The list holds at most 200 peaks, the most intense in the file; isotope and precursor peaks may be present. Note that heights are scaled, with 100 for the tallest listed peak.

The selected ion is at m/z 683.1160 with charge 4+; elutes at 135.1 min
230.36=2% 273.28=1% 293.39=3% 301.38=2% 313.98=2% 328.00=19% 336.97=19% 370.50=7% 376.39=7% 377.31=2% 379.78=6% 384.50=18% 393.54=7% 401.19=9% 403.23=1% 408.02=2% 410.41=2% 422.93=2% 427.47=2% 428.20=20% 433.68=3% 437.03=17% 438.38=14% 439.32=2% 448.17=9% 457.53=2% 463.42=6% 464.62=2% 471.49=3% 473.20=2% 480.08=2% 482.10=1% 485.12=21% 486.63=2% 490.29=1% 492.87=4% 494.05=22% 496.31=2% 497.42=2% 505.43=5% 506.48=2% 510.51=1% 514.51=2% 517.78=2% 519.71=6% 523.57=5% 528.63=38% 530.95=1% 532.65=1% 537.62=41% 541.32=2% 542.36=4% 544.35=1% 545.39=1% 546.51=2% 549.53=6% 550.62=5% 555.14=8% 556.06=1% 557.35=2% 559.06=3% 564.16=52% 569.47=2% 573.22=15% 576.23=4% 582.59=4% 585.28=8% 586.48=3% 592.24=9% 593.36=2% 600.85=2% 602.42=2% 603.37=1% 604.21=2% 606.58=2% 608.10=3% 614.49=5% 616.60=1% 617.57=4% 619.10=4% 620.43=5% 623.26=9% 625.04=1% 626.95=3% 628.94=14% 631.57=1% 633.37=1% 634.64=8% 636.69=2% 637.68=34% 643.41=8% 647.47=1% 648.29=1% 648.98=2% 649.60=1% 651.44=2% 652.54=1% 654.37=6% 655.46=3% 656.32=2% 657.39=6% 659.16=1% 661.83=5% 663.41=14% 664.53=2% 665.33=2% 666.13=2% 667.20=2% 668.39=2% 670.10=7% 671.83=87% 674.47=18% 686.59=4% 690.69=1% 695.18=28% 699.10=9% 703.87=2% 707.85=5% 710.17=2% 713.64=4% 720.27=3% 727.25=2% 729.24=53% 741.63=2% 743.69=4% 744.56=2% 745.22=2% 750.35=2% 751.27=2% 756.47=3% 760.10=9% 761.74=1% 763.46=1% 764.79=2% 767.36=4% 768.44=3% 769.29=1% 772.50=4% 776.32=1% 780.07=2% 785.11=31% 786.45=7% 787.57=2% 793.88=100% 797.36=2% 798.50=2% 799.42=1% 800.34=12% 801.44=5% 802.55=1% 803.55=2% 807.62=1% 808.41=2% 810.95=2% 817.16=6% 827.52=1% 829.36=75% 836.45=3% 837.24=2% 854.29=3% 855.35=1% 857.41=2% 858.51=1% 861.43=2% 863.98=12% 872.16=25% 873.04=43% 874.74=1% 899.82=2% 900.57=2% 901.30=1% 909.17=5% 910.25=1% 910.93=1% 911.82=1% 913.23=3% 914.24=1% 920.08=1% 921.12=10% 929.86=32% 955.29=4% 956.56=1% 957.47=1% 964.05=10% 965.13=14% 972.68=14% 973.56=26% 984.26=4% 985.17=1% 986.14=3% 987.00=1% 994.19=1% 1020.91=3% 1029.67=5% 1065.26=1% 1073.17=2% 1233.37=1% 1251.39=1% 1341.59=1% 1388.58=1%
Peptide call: (+229.16)-AHFSISNSAEDPFIAIHAESK(+229.16)
Reliability: 99%
Next best: none
Modified residues: a TMT 6/10/11-plex tag on the N-terminus and a TMT 6/10/11-plex tag on K21 | Elemental formula: C117[13C]8H191N29[15N]2O37 | Calculated mass: 2728.4226 Da | Error: +4.5 ppm | Intensity explained: 46% | Bonds covered: 15 of 20
Matched peaks:
ion	m/z
b4(2+)	336.97
y1	376.39
y1 13C	377.31
b6(2+)	437.03
b2	438.38
b2 13C	439.32
y10(3+)	448.17
y2	463.42
y2 13C	464.62
b7(2+)	494.05
b8(2+)	537.62
a3	557.35
b9(2+)	573.22
b3	585.28
b3 13C	586.48
y3	592.24
y3 13C	593.36
y9(2+)	623.26
b10(2+)	637.68
b4-18	654.37
b4-18 13C	655.46
y4	663.41
y4 13C	664.53
y10(2+)	671.83
b11(2+)	695.18
y11(2+)	729.24
y12(2+)	793.88
y5	800.34
y5 13C	801.44
y13(2+)	829.36
y15(2+)	929.86
y16-18(2+)	964.05
y17(2+)	1029.67

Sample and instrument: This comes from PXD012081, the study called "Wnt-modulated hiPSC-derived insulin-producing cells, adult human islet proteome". Species of origin: Homo sapiens. The sample: run type: fraction series; material: hiPSC-derived pancreatic endocrine cells and adult pancreatic islets (mixed in TMT pool); extract: basic pH reversed-phase peptide fraction. Proteins were cut into peptides with trypsin. Measured on Orbitrap Fusion (CID). Fragments were measured at unit resolution, so match them within 0.5 m/z.